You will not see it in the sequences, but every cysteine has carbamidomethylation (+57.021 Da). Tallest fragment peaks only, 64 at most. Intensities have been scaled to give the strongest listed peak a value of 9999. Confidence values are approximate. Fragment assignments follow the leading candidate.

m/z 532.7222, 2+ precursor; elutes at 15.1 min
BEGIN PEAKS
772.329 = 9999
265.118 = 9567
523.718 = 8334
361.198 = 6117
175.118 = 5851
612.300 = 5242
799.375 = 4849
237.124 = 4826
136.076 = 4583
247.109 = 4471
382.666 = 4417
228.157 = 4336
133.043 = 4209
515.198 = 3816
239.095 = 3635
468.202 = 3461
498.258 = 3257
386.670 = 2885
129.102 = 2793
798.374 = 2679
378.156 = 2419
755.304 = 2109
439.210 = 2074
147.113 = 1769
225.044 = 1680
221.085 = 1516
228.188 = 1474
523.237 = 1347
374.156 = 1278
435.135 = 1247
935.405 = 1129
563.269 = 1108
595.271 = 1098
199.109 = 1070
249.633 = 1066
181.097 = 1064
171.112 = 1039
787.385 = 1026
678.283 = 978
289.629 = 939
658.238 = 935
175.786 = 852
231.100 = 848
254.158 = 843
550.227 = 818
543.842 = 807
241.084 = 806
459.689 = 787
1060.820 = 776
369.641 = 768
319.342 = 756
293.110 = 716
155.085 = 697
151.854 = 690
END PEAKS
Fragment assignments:
- 175.118: y1
- 361.198: y2
- 498.258: y3
- 612.300: y4
- 772.329: y5
- 386.670: y5++
- 935.405: y6
- 468.202: y6++
- 293.110: b2
- 595.271: y4-NH3
- 755.304: y5-NH3
- 378.156: y5-NH3++
- 459.689: y6-NH3++
- 435.135: b3-H2O
- 265.118: a2
- 523.718: p-H2O++
- 133.043: Imm-C(cam)
- 136.076: Imm-Y
Candidate: EYCNHWR
Assignment confidence: very strong
Other possibilities: n/a
Molecular formula: C46H61N15O13S
Monoisotopic mass: 1063.4294 Da
Share of listed intensity explained: 53%
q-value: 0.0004
Protein's organism: Equus caballus
Residues the ladder does not order: none

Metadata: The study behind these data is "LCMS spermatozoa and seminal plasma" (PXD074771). The biological source of the sample is Equus caballus. Experimental condition: material: spermatozoa (semen pellet). Digestion enzyme: trypsin. The instrument was Q Exactive HF, and the fragmentation method was HCD.